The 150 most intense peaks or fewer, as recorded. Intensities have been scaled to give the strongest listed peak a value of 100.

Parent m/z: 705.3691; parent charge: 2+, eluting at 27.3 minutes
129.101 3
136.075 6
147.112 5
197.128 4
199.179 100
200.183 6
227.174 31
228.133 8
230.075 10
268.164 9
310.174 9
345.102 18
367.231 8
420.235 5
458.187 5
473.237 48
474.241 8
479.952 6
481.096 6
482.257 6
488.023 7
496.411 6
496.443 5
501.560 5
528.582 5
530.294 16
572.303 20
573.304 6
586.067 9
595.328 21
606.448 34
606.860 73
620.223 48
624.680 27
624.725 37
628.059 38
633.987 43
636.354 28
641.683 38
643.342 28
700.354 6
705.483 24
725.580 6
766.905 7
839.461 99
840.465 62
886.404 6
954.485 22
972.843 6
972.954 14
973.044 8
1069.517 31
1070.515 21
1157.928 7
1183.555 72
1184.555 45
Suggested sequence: LLNDDPVAVYYK, high, 99%
Theoretical neutral mass: 1408.7238 Da
Mass error: -0.1 ppm
Intensity explained: 57%
Backbone bonds with an ion: 9 of 11
Residues the ladder does not order: P6-V7
Annotation: 129.101 y1-H2O, 136.075 Imm-Y, 147.112 y1, 197.128 internal-PV, 199.179 a2, 200.183 a2 isotope, 227.174 b2, 228.133 internal-LN, 230.075 internal-ND, 268.164 internal-PVA, 310.174 y2, 345.102 internal-NDD, 367.231 internal-PVAV, 420.235 y7++, 458.187 internal-LNDD, 473.237 y3, 474.241 y3 isotope, 530.294 internal-PVAVY, 572.303 y4, 573.304 y4 isotope, 643.342 y5, 839.461 y7, 840.465 y7 isotope, 954.485 y8, 1069.517 y9, 1070.515 y9 isotope, 1183.555 y10, 1184.555 y10 isotope

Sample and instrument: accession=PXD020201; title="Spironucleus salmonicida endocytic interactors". The sample was taken from Spironucleus salmonicida. Conditions of this sample: extract: native anti-HA co-immunoprecipitation eluate. Digestion protease: trypsin. Recorded on Orbitrap Fusion Lumos.